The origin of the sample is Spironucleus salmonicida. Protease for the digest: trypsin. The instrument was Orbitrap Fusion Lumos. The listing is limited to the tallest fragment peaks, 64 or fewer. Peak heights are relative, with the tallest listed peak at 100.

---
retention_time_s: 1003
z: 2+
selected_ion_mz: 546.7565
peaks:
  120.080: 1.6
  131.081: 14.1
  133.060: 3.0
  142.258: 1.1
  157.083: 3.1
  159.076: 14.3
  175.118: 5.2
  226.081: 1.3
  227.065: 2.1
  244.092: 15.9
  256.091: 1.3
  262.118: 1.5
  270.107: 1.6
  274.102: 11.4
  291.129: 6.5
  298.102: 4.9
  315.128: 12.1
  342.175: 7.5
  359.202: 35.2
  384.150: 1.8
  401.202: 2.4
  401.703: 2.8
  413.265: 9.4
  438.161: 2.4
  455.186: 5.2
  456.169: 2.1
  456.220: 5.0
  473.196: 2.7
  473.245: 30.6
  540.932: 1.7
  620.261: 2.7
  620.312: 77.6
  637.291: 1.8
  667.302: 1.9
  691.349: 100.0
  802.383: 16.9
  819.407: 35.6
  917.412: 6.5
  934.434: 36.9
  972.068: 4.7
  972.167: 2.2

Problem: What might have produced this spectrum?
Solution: SADQAFNPSR
Est. probability: 99%

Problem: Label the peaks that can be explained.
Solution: 691.35: y6+ | 620.31: y5+ | 934.43: y8+ | 819.41: y7+ | 359.20: y3+ | 473.25: y4+ | 802.38: y7-NH3+ | 244.09: internal DQ | 159.08: b2+ | 131.08: a2+ | 315.13: internal ADQ | 274.10: b3+ | 342.18: y3-NH3+ | 917.41: y8-NH3+ | 175.12: y1+ | 455.19: b5-H2O+ | 456.22: y4-NH3+ | 620.26: b6+ | 473.20: b5+ | 401.20: y7-H2O++ | 456.17: b5-NH3+ | 384.15: b4-H2O+ | 120.08: imm F | 262.12: internal FN | 256.09: b3-H2O+

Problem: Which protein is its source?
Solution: Spastin (SS50377_10813, V6LWK8), residues 830 to 839.

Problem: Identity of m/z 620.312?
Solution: m/z 620.312 = y5+; the last 5 residues (FNPSR), charge 1+.

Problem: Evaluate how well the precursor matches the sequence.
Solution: m/z (calc) = 546.7571; error = -1.0 ppm.

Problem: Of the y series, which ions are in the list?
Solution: y1, y3, y4, y5, y6, y7 and y8.